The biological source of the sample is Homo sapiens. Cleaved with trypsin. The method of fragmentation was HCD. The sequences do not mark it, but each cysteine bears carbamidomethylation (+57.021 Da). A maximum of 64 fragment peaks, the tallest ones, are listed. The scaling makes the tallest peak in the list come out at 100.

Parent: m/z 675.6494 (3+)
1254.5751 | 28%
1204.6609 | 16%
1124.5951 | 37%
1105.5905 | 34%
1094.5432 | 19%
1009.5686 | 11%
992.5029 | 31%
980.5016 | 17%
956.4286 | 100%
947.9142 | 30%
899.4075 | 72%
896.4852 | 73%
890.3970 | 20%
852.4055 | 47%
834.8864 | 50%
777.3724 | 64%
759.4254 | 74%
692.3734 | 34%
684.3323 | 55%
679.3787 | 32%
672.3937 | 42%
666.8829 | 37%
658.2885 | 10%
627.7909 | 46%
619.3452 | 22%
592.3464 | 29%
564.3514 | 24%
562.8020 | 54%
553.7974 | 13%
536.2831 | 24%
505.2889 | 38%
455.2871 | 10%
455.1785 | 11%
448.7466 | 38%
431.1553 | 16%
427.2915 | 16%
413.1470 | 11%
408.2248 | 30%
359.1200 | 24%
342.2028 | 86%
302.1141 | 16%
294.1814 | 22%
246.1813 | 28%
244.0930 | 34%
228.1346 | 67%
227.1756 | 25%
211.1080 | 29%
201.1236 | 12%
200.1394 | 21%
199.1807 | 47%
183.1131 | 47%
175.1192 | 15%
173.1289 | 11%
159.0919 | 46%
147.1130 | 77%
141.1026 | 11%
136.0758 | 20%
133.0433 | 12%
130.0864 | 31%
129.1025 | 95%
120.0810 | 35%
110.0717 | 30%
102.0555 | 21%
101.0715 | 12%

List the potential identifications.
INEDWLCNKCGVQNFK [confident]

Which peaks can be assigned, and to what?
956.4286: y15^2
129.1025: y1-H2O
147.1130: y1
899.4075: y14^2
228.1346: b2
777.3724: y12^2
684.3323: y11^2
834.8864: y13^2
852.4055: y7
627.7909: y10^2
159.0919: imm W
120.0810: imm F
244.0930: NE internal
692.3734: y6
130.0864: y1-NH3
408.2248: y3
947.9142: y15-NH3^2
211.1080: b2-NH3
1254.5751: y10
359.1200: NED internal
536.2831: y4
294.1814: y2
102.0555: imm E
200.1394: a2
890.3970: y14-H2O^2
1094.5432: y9
980.5016: y8
302.1141: DW internal
431.1553: EDW internal
101.0715: imm Q
133.0433: imm C(cam)
413.1470: EDW-H2O internal
455.1785: b4-NH3
658.2885: b5

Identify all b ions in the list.
b2 and b5.

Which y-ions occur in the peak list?
y1, y2, y3, y4, y6, y7, y8, y9, y10, y11, y12, y13, y14 and y15.

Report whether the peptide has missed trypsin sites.
1; cleavage was missed after K9.